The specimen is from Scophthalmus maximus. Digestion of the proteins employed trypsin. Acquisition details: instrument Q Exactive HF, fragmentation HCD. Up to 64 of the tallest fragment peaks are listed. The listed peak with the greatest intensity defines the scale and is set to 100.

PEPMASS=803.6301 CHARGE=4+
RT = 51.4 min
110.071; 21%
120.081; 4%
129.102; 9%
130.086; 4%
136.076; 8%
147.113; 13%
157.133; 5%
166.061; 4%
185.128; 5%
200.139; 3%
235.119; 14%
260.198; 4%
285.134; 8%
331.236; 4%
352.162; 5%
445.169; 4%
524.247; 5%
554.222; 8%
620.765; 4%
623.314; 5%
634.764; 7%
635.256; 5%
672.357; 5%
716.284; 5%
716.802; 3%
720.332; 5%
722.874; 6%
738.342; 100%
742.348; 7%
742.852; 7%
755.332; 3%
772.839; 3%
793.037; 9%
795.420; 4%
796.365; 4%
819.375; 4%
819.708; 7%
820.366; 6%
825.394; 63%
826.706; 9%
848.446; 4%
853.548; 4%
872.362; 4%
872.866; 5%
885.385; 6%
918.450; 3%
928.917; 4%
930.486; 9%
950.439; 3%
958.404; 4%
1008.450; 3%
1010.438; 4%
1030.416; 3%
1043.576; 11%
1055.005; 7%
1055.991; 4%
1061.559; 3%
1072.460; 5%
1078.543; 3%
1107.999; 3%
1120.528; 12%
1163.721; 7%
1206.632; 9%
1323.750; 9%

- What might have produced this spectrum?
  LASDHVDPHMC[+57.0215]DFLETHYLNEQVEAIK
Assignment confidence: 0.99

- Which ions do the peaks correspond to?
    110.071 immonium H
  120.081 immonium F
  129.102 y(1)-H2O
  130.086 y(1)-NH3
  136.076 immonium Y
  147.113 y(1)
  157.133 a(2)
  185.128 b(2)
  235.119 int. PH
  260.198 y(2)
  331.236 y(3)
  352.162 int. DHV
  524.247 b(5)
  623.314 b(6)
  672.357 y(11) 2+
  720.332 b(7)-H2O
  722.874 y(12) 2+
  738.342 b(7)
  793.037 y(19) 3+
  825.394 y(20) 3+
  930.486 y(8)
  1043.576 y(9)
  1055.005 y(17) 2+
  1120.528 y(18) 2+
  1206.632 y(10)

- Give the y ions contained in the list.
  y1, y2, y3, y8, y9, y10, y11, y12, y17, y18, y19 and y20.